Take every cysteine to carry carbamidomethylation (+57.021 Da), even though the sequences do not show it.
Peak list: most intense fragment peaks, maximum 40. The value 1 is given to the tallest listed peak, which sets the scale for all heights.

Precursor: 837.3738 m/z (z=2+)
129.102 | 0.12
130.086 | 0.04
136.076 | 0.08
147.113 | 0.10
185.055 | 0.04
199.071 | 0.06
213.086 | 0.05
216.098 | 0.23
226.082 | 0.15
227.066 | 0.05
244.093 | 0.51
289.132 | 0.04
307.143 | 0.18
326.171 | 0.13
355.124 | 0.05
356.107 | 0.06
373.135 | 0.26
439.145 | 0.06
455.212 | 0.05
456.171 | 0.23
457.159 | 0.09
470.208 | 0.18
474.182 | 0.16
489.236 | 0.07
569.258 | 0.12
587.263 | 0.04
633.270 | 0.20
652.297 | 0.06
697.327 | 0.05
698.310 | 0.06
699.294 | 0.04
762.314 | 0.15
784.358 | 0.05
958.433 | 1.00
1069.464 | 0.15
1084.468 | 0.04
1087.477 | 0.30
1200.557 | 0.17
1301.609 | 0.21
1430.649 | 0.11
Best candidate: no peptide assigned

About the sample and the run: Protease: trypsin.